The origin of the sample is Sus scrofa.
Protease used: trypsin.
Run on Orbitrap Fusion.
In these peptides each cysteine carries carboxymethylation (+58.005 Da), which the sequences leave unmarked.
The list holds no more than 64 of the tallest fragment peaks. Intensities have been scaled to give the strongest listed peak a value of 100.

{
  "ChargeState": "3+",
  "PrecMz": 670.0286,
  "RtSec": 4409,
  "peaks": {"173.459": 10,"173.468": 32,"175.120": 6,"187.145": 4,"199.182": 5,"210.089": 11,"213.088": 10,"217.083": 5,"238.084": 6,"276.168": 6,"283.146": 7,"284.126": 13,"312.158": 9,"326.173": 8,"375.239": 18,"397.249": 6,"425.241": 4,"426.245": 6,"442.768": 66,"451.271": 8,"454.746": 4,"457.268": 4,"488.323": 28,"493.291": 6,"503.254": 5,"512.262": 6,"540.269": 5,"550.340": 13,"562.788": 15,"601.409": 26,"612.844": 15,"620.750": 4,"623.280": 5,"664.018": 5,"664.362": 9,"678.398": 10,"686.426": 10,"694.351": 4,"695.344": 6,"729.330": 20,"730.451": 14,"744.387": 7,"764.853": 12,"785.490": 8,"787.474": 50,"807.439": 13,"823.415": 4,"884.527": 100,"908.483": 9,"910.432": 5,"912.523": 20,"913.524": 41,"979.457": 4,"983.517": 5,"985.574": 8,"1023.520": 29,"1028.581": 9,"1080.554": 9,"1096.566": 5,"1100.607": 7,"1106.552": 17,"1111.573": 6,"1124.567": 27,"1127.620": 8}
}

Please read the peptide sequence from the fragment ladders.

The precursor's neutral mass is 2007.064 Da, given m/z 670.0286 and charge 3+.

From a start of water plus a proton (19.018), the y ions read from the C-terminal end:
y1 175.120: +156.102 = R
y2 276.168: +101.048 = T
y3 375.239: +99.071 = V
y4 488.323: +113.084 = L/I
y5 601.409: +113.086 = L/I
y6 730.451: +129.042 = E
y7 787.474: +57.023 = G
y8 884.527: +97.053 = P
y9 985.574: +101.047 = T
y10 1100.607: +115.033 = D
Spacing between the final y ion and MH+: 907.46 = an unassigned stretch

Beginning at a proton (1.007), read the b ions from the N-terminus:
b 451.271: +450.264 = an unassigned stretch
b 550.340: +99.069 = V
b 678.398: +128.058 = Q
b 807.439: +129.041 = E
b 908.483: +101.044 = T
b 1023.520: +115.037 = D
b 1124.567: +101.047 = T

Combined: (450.264 Da)VQETDTPGELLVTR. These steps give only the mass of each gap. Leu and Ile weigh the same, so both are written L.

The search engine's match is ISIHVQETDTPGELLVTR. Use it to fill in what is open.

ISIH accounts for the 450.264 gap (calc. 450.259).
Total: 2007.064 Da calculated, 2007.064 Da from the precursor.

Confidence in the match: confident
Peak annotations: 884.53 = y8 | 442.77 = y8^2 | 787.47 = y7 | 1023.52 = b9 | 488.32 = y4 | 1124.57 = b10 | 601.41 = y5 | 375.24 = y3 | 1106.55 = b10-H2O | 562.79 = b10^2 | 730.45 = y6 | 550.34 = b5 | 807.44 = b7 | 284.13 = internal PGE | 678.40 = b6 | 664.36 = precursor-NH3^3 | 908.48 = b8 | 451.27 = b4 | 985.57 = y9 | 1100.61 = y10 | 276.17 = y2 | 695.34 = b13-H2O^2 | 175.12 = y1 | 493.29 = y9^2 | 512.26 = b9^2 | 217.08 = internal TD | 1096.57 = a10 | 503.25 = b9-H2O^2 | 454.75 = b8^2